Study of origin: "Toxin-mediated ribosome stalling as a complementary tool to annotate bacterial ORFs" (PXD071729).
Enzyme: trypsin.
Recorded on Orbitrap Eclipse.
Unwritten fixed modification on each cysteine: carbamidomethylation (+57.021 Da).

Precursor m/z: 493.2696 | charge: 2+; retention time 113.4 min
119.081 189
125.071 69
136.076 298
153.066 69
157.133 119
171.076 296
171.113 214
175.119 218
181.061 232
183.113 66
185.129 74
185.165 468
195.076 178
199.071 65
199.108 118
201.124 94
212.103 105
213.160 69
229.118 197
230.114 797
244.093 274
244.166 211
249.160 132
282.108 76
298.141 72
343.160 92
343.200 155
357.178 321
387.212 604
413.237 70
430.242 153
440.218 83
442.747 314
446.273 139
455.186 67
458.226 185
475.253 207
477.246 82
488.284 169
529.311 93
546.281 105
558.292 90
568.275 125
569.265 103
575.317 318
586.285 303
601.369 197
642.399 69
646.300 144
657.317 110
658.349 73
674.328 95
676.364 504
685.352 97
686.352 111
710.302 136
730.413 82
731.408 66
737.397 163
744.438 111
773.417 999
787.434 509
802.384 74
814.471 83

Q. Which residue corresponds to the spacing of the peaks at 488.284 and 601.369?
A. Observed difference: 113.085. Matching residue: leucine or isoleucine (L/I). Residue mass: 113.084.

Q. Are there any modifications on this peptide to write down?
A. None to report.

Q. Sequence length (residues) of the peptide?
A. 9 residues in total.

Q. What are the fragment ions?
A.
ion	m/z
y1	175.119
y4	488.284
y5	601.369
y6	730.413
y7	787.434
y8^2	442.747
b2	199.108
a2	171.113

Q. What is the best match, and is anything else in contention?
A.
1) TPGELAIER (almost certain)
Looks chimeric with: VATALVPGTR (2+), giving b4 343.200, y4 430.242, y5 529.311, y6 642.399